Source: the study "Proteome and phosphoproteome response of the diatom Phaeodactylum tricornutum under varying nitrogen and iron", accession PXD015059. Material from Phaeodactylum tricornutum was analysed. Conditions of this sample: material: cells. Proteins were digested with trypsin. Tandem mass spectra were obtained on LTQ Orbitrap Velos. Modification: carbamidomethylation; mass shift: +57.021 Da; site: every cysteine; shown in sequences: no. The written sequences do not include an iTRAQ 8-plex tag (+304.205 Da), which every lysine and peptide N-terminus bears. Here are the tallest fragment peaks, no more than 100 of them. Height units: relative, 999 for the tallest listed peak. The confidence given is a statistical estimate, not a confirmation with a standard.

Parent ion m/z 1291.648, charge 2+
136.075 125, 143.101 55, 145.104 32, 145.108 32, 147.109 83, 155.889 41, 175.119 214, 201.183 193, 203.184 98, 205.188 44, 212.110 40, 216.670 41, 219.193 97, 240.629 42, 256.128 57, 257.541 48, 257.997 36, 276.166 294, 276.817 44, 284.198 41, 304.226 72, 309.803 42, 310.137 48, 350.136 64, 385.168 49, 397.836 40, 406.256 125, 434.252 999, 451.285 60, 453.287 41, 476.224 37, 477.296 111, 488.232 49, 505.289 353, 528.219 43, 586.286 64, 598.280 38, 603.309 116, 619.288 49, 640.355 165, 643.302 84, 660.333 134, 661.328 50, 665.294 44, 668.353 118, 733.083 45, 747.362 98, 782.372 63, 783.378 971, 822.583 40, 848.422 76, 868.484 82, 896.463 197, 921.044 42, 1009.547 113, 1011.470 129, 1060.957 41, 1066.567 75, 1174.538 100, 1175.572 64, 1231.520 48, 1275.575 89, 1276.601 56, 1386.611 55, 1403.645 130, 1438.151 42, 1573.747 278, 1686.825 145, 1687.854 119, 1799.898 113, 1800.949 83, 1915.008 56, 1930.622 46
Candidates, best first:
- EAYDILGLQTYYTSGPTETR (confidence 0.99)
Formula: C108[13C]7H176N27[15N]O39
Intensity explained: 71%
Cleavages seen: 17 of 19
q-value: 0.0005
Organism: Phaeodactylum tricornutum
Measured neutral mass: 2581.281 Da
What each peak is:
175.119: y1
276.166: y2
603.309: y5
660.333: y6
747.362: y7
848.422: y8
1011.470: y9
1174.538: y10
1275.575: y11
1403.645: y12
1573.747: y14
1686.825: y15
1799.898: y16
434.252: b1
505.289: b2
668.353: b3
783.378: b4
896.463: b5
1009.547: b6
1066.567: b7
586.286: y5-NH3
643.302: y6-NH3
1386.611: y12-NH3
406.256: a1
477.296: a2
640.355: a3
256.128: internal GPT
284.198: internal ILG
350.136: internal AYD
385.168: internal GPTE
136.075: imm Y